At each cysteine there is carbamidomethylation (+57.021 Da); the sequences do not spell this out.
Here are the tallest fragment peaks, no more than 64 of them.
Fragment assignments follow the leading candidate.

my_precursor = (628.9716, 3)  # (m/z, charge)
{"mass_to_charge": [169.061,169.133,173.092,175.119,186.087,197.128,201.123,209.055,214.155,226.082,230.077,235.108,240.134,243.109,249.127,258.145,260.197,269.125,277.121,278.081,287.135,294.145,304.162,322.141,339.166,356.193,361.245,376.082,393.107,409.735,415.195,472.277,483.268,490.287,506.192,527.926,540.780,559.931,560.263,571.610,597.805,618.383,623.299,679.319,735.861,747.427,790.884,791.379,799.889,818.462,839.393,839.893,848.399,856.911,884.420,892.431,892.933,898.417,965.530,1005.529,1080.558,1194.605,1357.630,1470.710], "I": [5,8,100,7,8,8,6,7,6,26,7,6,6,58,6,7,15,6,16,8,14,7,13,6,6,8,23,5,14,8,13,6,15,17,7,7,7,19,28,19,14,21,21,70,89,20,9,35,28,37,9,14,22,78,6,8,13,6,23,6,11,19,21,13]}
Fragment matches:
b2 173.092
int AN 186.087
int ND 230.077
int EK-H2O 240.134
int NQ 243.109
int LM[Dioxidation]-CO 249.127
int EK 258.145
y2 260.197
b3-H2O 269.125
int LM[Dioxidation] 277.121
int M[Dioxidation]N 278.081
b3 287.135
int NQL 356.193
y3 361.245
int M[Dioxidation]ND 393.107
y7^2 409.735
b4 415.195
y4-H2O 472.277
y8^2 483.268
y4 490.287
int LM[Dioxidation]ND 506.192
y9^2 540.780
y14^3 571.610
y10^2 597.805
y5 618.383
precursor-NH3^3 623.299
y11^2 679.319
y12^2 735.861
y6 747.427
y13-H2O^2 790.884
y13-NH3^2 791.379
y13^2 799.889
y7 818.462
y14-NH3^2 848.399
y14^2 856.911
y15^2 892.431
y15^2 isotope 892.933
y8 965.530
y9 1080.558
y10 1194.605
y11 1357.630
y12 1470.710
Sequence: TANQLM[Dioxidation]NDFAEKETLK
Assignment confidence: strong, 90%
Precursor mass error: -0.3 ppm
Intensity explained: 82%
Bonds covered: 14 of 15

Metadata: The sample analysed here came from Homo sapiens. Sample conditions: material: purified recombinant MRN complex with ATM and DNA; strain: Expi293F (expression host); treatment: BS3 crosslinking with 80 bp dsDNA, ATP and ATM; extract: in-gel trypsin digest. Digestion was done with trypsin. Mass spectrometer used: Orbitrap Exploris 480. These are deconvoluted peaks, so an ion of higher charge, the precursor included, can appear at its 1+ m/z.